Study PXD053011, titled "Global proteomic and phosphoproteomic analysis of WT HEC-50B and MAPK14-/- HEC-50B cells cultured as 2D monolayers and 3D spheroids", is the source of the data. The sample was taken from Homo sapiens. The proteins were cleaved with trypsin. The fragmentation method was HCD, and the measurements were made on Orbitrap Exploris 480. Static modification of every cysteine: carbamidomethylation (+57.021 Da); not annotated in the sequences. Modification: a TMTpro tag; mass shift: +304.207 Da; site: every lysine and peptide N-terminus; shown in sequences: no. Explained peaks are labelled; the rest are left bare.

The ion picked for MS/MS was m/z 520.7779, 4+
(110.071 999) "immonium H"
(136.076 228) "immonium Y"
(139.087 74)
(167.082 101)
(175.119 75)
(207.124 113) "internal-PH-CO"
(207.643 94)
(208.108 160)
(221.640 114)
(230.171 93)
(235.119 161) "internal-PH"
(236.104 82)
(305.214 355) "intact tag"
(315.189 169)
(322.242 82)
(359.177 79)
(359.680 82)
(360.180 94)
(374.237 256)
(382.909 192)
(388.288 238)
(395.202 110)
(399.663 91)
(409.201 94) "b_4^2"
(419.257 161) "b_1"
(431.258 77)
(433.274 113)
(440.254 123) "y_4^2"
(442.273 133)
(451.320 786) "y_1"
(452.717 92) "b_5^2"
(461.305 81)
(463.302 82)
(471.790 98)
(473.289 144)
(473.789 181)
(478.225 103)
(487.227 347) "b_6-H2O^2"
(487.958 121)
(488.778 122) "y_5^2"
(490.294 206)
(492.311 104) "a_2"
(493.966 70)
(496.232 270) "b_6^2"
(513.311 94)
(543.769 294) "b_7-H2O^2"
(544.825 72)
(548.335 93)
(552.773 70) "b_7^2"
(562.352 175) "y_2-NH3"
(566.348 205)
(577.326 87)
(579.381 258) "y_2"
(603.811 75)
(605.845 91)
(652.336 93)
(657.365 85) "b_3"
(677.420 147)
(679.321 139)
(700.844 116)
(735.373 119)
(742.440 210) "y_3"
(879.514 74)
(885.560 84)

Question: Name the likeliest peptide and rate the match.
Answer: NTHCSSLPHYQK
ID confidence: 99%